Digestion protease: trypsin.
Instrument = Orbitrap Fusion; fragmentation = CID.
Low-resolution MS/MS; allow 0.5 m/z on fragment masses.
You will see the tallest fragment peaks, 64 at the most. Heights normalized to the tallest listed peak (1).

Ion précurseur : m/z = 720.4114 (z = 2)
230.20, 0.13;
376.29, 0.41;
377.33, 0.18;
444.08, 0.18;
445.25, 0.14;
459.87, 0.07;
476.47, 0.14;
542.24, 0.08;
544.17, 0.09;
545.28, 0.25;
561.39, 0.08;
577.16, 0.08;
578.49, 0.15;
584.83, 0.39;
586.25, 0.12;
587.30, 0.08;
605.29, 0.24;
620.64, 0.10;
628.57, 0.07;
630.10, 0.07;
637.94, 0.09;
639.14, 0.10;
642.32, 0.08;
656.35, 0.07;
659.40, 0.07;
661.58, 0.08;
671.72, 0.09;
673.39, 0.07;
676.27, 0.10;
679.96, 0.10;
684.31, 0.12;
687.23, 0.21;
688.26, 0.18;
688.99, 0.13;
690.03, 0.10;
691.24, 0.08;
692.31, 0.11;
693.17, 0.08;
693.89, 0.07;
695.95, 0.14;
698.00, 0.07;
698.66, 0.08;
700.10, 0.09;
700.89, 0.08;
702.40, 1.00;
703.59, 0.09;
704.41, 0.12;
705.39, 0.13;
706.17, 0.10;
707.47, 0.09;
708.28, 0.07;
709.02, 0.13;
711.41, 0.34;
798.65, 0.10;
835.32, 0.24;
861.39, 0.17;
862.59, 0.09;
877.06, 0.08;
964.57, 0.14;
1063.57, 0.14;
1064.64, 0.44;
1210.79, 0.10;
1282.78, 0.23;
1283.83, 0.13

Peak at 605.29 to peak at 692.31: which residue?
The difference is 87.02, which corresponds to serine (S), residue mass 87.03.

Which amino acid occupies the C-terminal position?
Lysine, K.

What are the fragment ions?
| m/z | ion |
|---|---|
| 1064.64 | b7 |
| 376.29 | y1 |
| 711.41 | precursor-18^2 |
| 605.29 | b3 |
| 835.32 | y5 |
| 578.49 | y3 |
| 964.57 | y6 |
| 476.47 | b2 |
| 1063.57 | y7 |
| 692.31 | b4 |
| 561.39 | y3-17 |

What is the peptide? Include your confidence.
(+229.16)-FVESK(+42.01)SDK(+229.16) (very high, 99%)

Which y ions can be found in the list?
y1, y3, y5, y6 and y7.

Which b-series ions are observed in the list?
b2, b3, b4 and b7.

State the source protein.
Methylmalonate-semialdehyde/malonate-semialdehyde dehydrogenase [acylating], mitochondrial (ALDH6A1, Q02252), residues 48 to 55.